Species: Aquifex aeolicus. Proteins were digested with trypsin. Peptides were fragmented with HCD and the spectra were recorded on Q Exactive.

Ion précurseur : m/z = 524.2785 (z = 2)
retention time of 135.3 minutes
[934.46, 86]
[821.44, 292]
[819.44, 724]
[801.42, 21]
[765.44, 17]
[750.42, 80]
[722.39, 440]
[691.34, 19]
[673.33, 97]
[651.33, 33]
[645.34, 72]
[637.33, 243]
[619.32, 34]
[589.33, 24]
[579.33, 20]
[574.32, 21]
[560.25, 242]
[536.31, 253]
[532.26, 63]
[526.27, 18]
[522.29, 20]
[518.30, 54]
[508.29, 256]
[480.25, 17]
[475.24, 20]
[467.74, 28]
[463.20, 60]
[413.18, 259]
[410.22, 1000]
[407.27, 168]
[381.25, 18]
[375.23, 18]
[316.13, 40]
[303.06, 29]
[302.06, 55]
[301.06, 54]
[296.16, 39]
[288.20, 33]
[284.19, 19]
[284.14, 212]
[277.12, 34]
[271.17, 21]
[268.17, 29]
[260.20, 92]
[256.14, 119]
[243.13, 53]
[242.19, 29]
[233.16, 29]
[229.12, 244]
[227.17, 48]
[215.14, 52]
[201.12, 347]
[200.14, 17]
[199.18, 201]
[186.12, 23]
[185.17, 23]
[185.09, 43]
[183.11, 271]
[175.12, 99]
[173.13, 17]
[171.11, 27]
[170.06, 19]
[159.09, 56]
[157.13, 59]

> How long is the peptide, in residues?
Peptide length = 8 residues.

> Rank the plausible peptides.
* LDPWEFLK [0.99]

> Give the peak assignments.
260.20 -> y_2 | 407.27 -> y_3 | 536.31 -> y_4 | 722.39 -> y_5 | 819.44 -> y_6 | 410.22 -> y_6^2+ | 934.46 -> y_7 | 467.74 -> y_7^2+ | 229.12 -> b_2 | 242.19 -> y_2-H2O | 518.30 -> y_4-H2O | 801.42 -> y_6-H2O | 201.12 -> a_2 | 256.14 -> int PW-CO | 277.12 -> int EF | 284.14 -> int PW | 316.13 -> int WE | 413.18 -> int PWE | 463.20 -> int WEF | 560.25 -> int PWEF | 673.33 -> int PWEFL | 159.09 -> immonium W

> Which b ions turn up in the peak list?
b2.

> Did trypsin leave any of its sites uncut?
Missed sites: 0.